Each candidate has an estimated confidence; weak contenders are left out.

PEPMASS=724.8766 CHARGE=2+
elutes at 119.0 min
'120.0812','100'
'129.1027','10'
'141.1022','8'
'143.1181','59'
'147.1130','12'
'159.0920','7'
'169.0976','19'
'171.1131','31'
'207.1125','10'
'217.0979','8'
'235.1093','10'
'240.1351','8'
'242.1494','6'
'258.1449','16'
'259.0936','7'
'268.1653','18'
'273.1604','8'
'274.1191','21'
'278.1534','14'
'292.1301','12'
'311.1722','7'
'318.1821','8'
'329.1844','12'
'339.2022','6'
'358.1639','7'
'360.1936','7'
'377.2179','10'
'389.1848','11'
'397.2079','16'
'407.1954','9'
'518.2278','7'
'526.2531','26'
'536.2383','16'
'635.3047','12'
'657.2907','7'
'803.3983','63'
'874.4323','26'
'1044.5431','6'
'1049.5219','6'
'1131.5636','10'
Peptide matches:
1) AVFSGLAPAVEEMK (99%)
Modified residues: none
Precursor error: +0.4 ppm
Intensity explained: 93%
Backbone bonds with an ion: 10 of 13
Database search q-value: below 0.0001
Organism: Proteus mirabilis
Measured neutral mass: 1447.739 Da
Marked peaks: 120.0812 [immonium F]; 129.1027 [y1-H2O]; 141.1022 [internal-AP-CO]; 143.1181 [a2]; 147.1130 [y1]; 169.0976 [internal-AP]; 171.1131 [b2]; 207.1125 [internal-FS-CO]; 217.0979 [internal-FS-H2O]; 235.1093 [internal-FS]; 240.1351 [internal-APA]; 242.1494 [internal-GLA]; 258.1449 [internal-SGL]; 259.0936 [internal-EE]; 268.1653 [internal-PAV]; 274.1191 [internal-FSG-H2O]; 278.1534 [y2]; 292.1301 [internal-FSG]; 318.1821 [b3]; 329.1844 [internal-SGLA]; 339.2022 [internal-GLAP]; 358.1639 [internal-VEE]; 389.1848 [y3-H2O]; 397.2079 [internal-PAVE]; 407.1954 [y3]; 518.2278 [y4-H2O]; 526.2531 [internal-PAVEE]; 536.2383 [y4]; 635.3047 [y5]; 657.2907 [internal-PAVEEM]; 803.3983 [y7]; 874.4323 [y8]; 1044.5431 [y10]; 1131.5636 [y11]

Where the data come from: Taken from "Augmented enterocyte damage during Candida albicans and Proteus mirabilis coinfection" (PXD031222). The study's record names Candida albicans and Proteus mirabilis HI4320. Recorded for this sample: strain: HI4320; medium: KBM cell culture medium; treatment: none (unconditioned medium); time: 5 h. Digestion protease: trypsin. Spectra from Q Exactive HF.